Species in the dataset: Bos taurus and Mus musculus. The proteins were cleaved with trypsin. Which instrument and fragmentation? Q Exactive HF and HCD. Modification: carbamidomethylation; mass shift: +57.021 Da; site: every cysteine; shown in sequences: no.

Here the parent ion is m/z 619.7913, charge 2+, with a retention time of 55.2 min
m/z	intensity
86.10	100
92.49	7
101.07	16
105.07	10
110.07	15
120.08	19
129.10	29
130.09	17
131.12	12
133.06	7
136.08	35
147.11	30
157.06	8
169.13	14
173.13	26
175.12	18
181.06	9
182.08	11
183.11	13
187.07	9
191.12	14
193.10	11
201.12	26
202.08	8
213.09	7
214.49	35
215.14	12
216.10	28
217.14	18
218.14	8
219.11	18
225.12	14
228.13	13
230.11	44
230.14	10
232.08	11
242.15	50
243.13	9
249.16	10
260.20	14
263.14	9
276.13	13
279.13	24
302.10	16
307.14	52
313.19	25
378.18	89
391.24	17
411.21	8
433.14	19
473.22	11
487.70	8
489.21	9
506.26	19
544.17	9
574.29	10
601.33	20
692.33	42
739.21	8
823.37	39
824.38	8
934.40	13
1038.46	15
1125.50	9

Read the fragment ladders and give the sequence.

From precursor m/z 619.7913 and charge 2+, the neutral mass comes to 1237.568 Da.

y series, read from the C-terminus, starting from water plus a proton (19.018):
y1 147.11: +128.09 = K
y2 260.20: +113.09 = L/I
y3 391.24: +131.04 = M
y4 506.26: +115.02 = D
y ion 692.33: +186.07 = a mass that would fit W, or A + D, or E + G
y ion 823.37: +131.04 = M
y ion 1038.46: +215.09 = a mass that would fit N + T, or Q + S
y ion 1125.50: +87.04 = S
MH+ minus the last y ion: 113.08 = L/I

From these steps alone: LS{215.09}M{186.07}DMLK. I and L are not distinguished.

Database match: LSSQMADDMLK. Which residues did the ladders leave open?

SQ accounts for the 215.09 gap (calc. 215.091).
AD accounts for the 186.07 gap (calc. 186.064).
Calculated mass 1237.568 Da; observed 1237.568 Da.

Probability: 0.99
Peaks accounted for:
86.10 → immonium L/I
692.33 → y6
823.37 → y7
147.11 → y1
129.10 → y1-H2O
173.13 → a2
201.12 → b2
433.14 → internal MADD
506.26 → y4
130.09 → y1-NH3
391.24 → y3
302.10 → internal ADD
101.07 → immonium Q
1038.46 → y9
260.20 → y2
183.11 → b2-H2O
934.40 → y8-NH3
1125.50 → y10